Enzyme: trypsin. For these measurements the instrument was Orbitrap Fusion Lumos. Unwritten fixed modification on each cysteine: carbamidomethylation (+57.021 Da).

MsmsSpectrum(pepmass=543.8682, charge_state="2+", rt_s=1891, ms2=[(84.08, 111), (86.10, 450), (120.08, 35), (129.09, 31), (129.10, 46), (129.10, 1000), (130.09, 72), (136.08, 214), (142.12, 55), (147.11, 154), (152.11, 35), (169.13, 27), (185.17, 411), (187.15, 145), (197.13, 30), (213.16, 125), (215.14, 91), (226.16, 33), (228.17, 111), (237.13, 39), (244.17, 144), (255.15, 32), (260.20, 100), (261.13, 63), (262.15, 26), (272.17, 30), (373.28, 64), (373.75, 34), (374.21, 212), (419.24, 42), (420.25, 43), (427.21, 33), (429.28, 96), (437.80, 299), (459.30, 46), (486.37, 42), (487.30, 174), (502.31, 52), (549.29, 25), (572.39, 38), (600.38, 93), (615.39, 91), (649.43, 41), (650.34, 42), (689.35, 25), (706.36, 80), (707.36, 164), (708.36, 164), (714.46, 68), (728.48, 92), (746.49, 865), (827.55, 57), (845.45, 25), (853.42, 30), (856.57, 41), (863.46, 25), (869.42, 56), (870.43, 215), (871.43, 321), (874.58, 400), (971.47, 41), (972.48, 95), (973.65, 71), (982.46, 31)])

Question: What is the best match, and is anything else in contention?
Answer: IVKPYIILK [near certain]

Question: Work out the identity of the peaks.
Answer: 147.11 is y_1, 260.20 is y_2, 373.28 is y_3, 486.37 is y_4, 649.43 is y_5, 746.49 is y_6, 373.75 is y_6^2, 874.58 is y_7, 437.80 is y_7^2, 973.65 is y_8, 213.16 is b_2, 714.46 is b_6, 827.55 is b_7, 129.10 is y_1-H2O, 130.09 is y_1-NH3, 429.28 is y_7-NH3^2, 185.17 is a_2, 226.16 is int KP, 228.17 is int VK, 261.13 is int PY, 374.21 is int PYI, 487.30 is int PYII, 502.31 is int KPYI, 600.38 is int PYIIL, 84.08 is imm K-NH3, 86.10 is imm L/I, 136.08 is imm Y

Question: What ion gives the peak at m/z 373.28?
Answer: m/z 373.28 represents y_3, namely the last 3 residues (ILK), charge 1+.